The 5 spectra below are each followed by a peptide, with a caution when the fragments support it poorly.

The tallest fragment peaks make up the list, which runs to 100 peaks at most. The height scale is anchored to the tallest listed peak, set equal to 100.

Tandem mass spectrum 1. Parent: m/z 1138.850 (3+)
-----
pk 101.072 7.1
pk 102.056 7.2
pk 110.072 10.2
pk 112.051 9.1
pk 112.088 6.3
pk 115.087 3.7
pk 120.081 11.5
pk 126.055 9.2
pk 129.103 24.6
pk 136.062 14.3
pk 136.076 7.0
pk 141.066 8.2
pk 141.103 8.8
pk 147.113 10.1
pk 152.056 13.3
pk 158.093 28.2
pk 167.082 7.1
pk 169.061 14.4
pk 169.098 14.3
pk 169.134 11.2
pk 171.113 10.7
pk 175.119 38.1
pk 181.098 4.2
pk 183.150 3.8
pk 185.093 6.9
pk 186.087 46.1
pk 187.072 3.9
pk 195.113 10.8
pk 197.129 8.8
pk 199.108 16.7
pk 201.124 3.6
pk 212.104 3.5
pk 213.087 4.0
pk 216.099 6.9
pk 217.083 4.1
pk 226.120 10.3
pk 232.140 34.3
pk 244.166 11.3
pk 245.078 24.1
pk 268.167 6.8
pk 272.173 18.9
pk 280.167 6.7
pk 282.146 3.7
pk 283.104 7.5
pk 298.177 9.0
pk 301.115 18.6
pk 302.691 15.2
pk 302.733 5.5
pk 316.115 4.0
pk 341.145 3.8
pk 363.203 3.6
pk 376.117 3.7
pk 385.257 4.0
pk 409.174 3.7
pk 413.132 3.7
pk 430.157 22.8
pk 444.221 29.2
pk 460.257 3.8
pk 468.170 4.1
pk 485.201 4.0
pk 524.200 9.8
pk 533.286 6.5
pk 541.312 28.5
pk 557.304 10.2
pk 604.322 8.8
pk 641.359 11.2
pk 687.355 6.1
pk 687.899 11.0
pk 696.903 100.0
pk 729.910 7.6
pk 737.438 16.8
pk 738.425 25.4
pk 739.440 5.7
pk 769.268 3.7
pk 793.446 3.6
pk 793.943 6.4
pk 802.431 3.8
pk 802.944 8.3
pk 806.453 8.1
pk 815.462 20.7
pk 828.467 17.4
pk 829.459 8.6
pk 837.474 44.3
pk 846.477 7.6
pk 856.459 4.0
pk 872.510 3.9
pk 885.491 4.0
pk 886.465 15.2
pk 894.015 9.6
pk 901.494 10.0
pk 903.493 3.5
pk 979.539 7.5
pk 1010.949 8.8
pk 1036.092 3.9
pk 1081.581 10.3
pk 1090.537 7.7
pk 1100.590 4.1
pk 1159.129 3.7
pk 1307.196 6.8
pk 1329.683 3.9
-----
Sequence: NADEMGDSVSDLS[Phospho]QLPTT[Phospho]PTISTRPGPTPLR selected as M+1
Confidence in the match: 40%
Other contenders: NADEMGDS[Phospho]VSDLSQLPTT[Phospho]PTISTRPGPTPLR selected as M+1 (35%); NADEMGDSVS[Phospho]DLSQLPTT[Phospho]PTISTRPGPTPLR selected as M+1 (5%)
Localization is not certain.
Annotated peaks, taking the likeliest candidate: 101.07 Q immonium; 102.06 E immonium; 112.09 R-NH3 immonium; 158.09 a2; 169.06 b2-NH3; 175.12 y1; 186.09 b2; 283.10 b3-H2O; 301.12 b3; 316.12 internal ADE; 376.12 internal DEM; 385.26 y3; 413.13 b4-NH3; 430.16 b4; 541.31 y10++; 687.90 y13-H2O++; 696.90 y13++; 737.44 y7; 738.43 y14-H3PO4++; 837.47 y16-H3PO4++; 886.47 y16++; 894.02 y17-H3PO4++; 1090.54 y19++

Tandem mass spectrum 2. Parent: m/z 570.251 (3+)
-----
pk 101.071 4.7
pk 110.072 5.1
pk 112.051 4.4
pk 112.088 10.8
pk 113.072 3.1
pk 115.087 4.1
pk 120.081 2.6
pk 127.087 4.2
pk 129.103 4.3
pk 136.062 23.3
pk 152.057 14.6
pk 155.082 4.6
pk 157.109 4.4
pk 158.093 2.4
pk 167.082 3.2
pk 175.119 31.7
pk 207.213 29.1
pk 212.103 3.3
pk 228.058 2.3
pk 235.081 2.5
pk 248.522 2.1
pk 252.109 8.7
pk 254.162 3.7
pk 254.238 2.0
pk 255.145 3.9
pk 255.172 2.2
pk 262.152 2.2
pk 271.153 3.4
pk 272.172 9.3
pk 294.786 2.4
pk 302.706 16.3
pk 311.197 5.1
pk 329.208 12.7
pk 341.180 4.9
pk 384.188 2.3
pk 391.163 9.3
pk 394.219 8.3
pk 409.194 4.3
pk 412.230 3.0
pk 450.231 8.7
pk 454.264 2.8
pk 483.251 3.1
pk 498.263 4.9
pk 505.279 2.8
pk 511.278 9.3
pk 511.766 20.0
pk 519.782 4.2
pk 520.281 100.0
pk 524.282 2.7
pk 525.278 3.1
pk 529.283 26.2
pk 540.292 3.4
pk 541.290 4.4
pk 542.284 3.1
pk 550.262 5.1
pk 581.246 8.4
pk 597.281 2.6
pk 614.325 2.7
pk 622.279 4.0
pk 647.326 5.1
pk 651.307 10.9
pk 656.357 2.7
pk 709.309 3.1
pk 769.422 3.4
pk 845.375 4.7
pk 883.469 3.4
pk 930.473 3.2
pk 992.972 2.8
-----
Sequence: NHSNQVLS[Phospho]PTSSNSR selected as M+1
Confidence in the match: 30%
Other contenders: -
Annotated peaks: 101.07 Q immonium; 110.07 H immonium; 112.09 R-NH3 immonium; 157.11 y1-H2O; 158.09 y1-NH3; 175.12 y1; 235.08 b2-NH3; 252.11 b2; 262.15 y2; 409.19 y8-H3PO4++; 550.26 y5; 581.25 b5; 651.31 y6; 930.47 y9-H3PO4

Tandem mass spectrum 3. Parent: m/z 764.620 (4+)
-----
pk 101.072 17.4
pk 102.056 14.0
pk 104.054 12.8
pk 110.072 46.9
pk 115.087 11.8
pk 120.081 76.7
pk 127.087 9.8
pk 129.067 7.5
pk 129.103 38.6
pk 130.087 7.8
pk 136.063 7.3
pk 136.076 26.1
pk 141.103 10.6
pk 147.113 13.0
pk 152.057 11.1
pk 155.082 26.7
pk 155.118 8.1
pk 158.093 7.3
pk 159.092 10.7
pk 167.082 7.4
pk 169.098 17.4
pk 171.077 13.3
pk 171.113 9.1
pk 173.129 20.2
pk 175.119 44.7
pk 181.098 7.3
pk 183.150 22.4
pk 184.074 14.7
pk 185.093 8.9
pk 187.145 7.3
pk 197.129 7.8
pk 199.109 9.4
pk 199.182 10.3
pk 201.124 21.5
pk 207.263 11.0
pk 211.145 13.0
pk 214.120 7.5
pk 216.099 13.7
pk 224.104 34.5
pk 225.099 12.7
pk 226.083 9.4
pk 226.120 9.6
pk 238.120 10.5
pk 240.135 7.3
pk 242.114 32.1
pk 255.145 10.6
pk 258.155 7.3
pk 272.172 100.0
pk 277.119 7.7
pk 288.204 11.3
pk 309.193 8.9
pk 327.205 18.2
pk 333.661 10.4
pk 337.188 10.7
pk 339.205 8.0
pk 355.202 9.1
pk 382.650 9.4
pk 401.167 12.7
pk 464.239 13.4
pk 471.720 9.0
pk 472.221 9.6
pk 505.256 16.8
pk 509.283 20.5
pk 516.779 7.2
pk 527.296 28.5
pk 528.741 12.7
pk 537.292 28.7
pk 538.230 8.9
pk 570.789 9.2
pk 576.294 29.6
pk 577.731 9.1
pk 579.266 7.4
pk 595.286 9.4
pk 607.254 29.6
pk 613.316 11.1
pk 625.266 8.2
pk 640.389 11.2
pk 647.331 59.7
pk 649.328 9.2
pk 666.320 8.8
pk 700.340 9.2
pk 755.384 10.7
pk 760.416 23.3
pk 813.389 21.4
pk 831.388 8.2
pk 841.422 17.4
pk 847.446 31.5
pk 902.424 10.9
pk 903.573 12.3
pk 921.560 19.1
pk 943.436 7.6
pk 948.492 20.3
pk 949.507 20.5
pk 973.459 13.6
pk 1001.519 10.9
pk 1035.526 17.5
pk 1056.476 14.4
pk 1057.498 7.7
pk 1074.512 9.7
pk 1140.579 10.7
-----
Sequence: LSGAFHSMAATPGSIPTSDHS[Phospho]PAILPGTPR selected as M+2
Confidence in the match: 60%
Other contenders: LSGAFHSMAATPGSIPTS[Phospho]DHSPAILPGTPR selected as M+2 (15%); LSGAFHSMAATPGSIPT[Phospho]SDHSPAILPGTPR selected as M+2 (10%)
Localization is not certain.
Annotated peaks, taking the likeliest candidate: 104.05 M immonium; 110.07 H immonium; 120.08 F immonium; 158.09 y1-NH3; 173.13 a2; 175.12 y1; 201.12 b2; 216.10 internal SGA; 224.10 internal PGS-H2O; 240.14 b3-H2O; 242.11 internal PGS; 255.15 y2-NH3; 272.17 y2; 355.20 internal PGSI; 401.17 internal PTSD; 509.28 y5-H2O; 527.30 y5; 538.23 internal PTSDH; 613.32 b6; 640.39 y6; 700.34 b7; 813.39 y15++; 831.39 b8; 902.42 b9; 921.56 y9; 973.46 b10; 1074.51 b11

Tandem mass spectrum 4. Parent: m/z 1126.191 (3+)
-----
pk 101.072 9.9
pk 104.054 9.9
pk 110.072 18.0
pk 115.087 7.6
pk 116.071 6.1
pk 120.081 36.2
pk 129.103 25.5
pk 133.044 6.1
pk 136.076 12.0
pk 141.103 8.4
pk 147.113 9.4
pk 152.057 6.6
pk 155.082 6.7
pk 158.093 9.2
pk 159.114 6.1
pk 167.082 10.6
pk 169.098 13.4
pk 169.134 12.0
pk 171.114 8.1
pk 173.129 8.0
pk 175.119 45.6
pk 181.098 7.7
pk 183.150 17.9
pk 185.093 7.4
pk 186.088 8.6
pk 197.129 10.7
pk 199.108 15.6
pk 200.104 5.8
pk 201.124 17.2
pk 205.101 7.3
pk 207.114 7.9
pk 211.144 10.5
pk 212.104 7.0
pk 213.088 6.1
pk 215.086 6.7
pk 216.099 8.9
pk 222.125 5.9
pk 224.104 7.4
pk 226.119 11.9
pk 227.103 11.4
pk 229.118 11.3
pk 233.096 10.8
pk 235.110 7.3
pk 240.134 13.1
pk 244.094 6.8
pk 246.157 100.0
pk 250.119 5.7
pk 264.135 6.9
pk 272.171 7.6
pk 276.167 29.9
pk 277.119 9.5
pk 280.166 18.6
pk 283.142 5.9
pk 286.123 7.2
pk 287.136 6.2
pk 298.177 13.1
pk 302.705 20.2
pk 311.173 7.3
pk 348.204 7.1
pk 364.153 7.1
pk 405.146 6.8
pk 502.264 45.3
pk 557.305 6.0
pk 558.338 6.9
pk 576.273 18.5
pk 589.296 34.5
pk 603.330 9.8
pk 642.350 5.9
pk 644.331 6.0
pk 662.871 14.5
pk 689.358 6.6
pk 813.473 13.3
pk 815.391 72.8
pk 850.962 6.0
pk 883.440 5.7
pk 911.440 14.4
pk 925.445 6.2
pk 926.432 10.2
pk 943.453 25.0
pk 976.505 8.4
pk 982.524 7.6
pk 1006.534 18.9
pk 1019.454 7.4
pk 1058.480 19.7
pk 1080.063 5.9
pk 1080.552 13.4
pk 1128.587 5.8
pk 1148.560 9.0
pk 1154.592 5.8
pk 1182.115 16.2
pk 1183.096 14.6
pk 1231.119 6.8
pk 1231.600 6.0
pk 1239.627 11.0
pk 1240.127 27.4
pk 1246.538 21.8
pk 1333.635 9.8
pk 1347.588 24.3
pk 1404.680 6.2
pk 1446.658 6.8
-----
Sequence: SVS[Phospho]PIHPLPPSITC[Carbamidomethyl]SFEVTGMDQPESPETR selected as M+1
Confidence in the match: 55%
Other contenders: S[Phospho]VSPIHPLPPSITC[Carbamidomethyl]SFEVTGMDQPESPETR selected as M+1 (35%)
Localization is not certain.
Annotated peaks, taking the likeliest candidate: 101.07 Q immonium; 104.05 M immonium; 110.07 H immonium; 120.08 F immonium; 133.04 C(cam) immonium; 158.09 y1-NH3; 159.11 a2; 169.10 b2-H2O; 175.12 y1; 276.17 y2; 280.17 internal PSI-H2O; 298.18 internal PSI; 348.20 internal PIH; 364.15 internal SFE; 405.15 internal TGMD; 502.26 y4; 558.34 internal PIHPL; 589.30 y5; 603.33 b6-H3PO4; 644.33 b12-H2O++; 815.39 y7; 883.44 a8; 911.44 b8; 925.45 y8-H2O; 926.43 y8-NH3; 943.45 y8; 1058.48 y9; 1246.54 y11; 1347.59 y12; 1446.66 y13

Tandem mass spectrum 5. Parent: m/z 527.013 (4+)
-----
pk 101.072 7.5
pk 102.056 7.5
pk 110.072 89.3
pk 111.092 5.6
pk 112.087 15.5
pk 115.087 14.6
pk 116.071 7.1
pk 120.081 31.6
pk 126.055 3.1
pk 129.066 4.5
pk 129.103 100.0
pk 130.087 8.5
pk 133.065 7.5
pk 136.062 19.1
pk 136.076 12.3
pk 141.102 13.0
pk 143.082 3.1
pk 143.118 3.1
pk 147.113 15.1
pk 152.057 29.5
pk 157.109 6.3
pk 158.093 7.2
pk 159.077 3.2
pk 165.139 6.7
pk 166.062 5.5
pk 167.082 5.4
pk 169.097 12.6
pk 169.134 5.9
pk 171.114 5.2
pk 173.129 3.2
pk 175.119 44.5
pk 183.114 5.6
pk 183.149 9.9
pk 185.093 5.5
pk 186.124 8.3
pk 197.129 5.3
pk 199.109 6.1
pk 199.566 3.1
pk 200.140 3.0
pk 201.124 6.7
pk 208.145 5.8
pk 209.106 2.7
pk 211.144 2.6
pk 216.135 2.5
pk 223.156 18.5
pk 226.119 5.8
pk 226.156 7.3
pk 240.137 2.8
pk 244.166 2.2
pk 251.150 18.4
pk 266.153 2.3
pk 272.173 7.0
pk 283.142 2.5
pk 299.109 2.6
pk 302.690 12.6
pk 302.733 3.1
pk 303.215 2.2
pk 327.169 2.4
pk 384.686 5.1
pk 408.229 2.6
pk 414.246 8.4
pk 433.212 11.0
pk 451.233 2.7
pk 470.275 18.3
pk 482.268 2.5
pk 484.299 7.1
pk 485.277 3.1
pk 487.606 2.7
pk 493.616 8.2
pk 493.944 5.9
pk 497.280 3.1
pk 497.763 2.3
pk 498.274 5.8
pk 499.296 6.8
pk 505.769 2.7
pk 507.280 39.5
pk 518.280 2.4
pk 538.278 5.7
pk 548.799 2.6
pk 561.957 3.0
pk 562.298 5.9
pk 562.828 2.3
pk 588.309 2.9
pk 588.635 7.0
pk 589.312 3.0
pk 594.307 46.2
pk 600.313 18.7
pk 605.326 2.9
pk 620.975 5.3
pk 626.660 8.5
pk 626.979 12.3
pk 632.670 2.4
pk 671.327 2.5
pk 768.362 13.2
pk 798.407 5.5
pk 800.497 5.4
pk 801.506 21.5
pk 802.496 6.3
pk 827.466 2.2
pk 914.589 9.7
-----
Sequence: KPPASSGRET[Phospho]PTGSTRPAAR selected as M+1
Confidence in the match: 75%
Other contenders: KPPAS[Phospho]SGRETPTGSTRPAAR selected as M+1 (10%)
Localization is not certain.
Annotated peaks, taking the likeliest candidate: 102.06 E immonium; 112.09 R-NH3 immonium; 157.11 y1-H2O; 158.09 y1-NH3; 175.12 y1; 208.15 b2-H2O; 226.16 b2; 408.23 y8++; 414.25 y4; 498.27 y10-H2O++; 507.28 y10++; 548.80 y11-H3PO4++

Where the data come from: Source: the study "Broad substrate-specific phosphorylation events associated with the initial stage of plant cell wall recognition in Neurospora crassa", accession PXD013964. The origin of the sample is Neurospora crassa. Digest: trypsin. The instrument was Q Exactive.